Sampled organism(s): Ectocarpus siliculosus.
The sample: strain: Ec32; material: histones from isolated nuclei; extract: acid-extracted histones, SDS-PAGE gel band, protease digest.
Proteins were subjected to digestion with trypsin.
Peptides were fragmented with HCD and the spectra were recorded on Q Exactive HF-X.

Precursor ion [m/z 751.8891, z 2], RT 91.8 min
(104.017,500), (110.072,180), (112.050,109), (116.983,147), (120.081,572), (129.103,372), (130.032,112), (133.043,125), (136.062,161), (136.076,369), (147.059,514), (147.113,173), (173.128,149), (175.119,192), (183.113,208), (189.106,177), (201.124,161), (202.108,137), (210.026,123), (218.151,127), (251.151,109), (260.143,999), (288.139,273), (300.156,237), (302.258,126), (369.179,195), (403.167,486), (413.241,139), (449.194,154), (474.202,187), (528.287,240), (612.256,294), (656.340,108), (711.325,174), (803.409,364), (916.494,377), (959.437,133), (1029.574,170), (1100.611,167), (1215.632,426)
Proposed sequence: C(+71.04)LDALLFQFYAK (leaning, 70%) / something unlisted (doubtful, 30%)
Precursor neutral mass: 1501.764 Da
Fragment ions: 120.081 (imm. F) | 129.103 (y1-H2O) | 136.076 (imm. Y) | 147.059 (a1) | 147.113 (y1) | 201.124 (y2-NH3) | 218.151 (y2) | 260.143 (a2) | 288.139 (b2) | 300.156 (int LDA) | 403.167 (b3) | 413.241 (int LDAL) | 474.202 (b4) | 528.287 (y4) | 656.340 (y5) | 803.409 (y6) | 916.494 (y7) | 1029.574 (y8) | 1100.611 (y9) | 1215.632 (y10)